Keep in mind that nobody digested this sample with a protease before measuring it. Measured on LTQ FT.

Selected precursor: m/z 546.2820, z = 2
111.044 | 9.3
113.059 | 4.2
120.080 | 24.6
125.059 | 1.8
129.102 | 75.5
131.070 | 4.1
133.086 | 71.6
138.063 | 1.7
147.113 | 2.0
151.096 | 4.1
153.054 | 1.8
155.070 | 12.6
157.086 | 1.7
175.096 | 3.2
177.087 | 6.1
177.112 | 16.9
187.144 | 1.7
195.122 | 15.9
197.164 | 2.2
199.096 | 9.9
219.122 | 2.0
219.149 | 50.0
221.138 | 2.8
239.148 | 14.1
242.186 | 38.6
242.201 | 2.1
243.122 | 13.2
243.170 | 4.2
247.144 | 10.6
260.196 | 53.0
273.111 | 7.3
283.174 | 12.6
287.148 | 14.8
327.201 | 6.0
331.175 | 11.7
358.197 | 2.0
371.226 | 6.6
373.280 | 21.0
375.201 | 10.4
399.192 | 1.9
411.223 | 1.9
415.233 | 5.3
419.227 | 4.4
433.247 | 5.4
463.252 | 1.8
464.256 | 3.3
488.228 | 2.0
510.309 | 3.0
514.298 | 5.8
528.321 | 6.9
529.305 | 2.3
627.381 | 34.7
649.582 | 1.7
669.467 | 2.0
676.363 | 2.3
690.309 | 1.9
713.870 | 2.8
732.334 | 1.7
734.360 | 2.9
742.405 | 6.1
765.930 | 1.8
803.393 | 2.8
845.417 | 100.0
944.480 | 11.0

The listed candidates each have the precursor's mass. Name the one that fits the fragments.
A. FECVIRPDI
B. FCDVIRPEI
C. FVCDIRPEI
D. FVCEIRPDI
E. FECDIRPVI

C (FVCDIRPEI). The b and y ion matches total 1 for A, 5 for B, 8 for C, 4 for D and 1 for E.

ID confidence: confident, 99%
Assigned peaks: imm. F (120.080) | a_2 (219.149) | b_2 (247.144) | y_3 (358.197) | int. CDIR (488.228) | y_4 (514.298) | y_5 (627.381) | b_6 (734.360) | y_6 (742.405) | y_7 (845.417) | y_8 (944.480)